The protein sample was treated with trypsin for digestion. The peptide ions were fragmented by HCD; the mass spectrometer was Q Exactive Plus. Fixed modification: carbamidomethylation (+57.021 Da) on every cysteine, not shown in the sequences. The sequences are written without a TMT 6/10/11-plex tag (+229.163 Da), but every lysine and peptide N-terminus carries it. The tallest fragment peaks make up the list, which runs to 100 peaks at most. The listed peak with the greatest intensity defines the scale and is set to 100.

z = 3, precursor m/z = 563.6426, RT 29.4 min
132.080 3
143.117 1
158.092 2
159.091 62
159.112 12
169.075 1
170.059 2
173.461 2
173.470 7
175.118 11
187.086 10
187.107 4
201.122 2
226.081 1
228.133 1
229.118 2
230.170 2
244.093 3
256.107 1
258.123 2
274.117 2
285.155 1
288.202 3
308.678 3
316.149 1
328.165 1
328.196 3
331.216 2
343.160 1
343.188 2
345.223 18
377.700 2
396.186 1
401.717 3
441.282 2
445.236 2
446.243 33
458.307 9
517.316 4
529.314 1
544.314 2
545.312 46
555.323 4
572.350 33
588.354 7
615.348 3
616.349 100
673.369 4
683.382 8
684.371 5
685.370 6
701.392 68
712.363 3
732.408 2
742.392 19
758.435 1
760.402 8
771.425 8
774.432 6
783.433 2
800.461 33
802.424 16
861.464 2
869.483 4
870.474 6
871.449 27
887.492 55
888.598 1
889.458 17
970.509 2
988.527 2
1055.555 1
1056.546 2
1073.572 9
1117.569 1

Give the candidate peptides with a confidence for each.
TDVAWSVENLGIR - 99%

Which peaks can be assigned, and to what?
b4+	616.349
y6+	701.392
immonium W	159.091
y8+	887.492
b3+	545.312
b2+	446.243
y5+	572.350
y7+	800.461
b6-H2O+	871.449
y3+	345.223
b6+	889.458
b5+	802.424
SV-CO internal	159.112
y1+	175.118
y9+	1073.572
y4+	458.307
y6-H2O+	683.382
a4+	588.354
a5+	774.432
y8-NH3+	870.474
y6-NH3+	684.371
y8-H2O+	869.483
y5-NH3+	555.323
SV internal	187.107
a3+	517.316
y3-NH3+	328.196
y2+	288.202
EN internal	244.093
VE internal	229.118
intact tag	230.170
y7-NH3+	783.433
y1-NH3+	158.092
a6+	861.464
AW internal	258.123
b7+	988.527
WS internal	274.117
y9-NH3+	1056.546
b7-H2O+	970.509
y4-NH3+	441.282
VE-CO internal	201.122
b1+	331.216
b8+	1117.569
EN-H2O internal	226.081
NL internal	228.133
y9-H2O+	1055.555
NLG internal	285.155
WS-H2O internal	256.107
VEN internal	343.160
SVE internal	316.149

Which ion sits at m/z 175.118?
The ion y1+ gives the peak at m/z 175.118; it corresponds to the last residue (R), charge 1+.

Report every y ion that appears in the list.
y1, y2, y3, y4, y5, y6, y7, y8 and y9.

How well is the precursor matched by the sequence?
The calculated m/z comes out at 563.6438, for an error of -2.2 ppm.

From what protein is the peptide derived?
Uncharacterized protein (CTHT_0019620, G0S346, Chaetomium thermophilum), residues 117 to 129.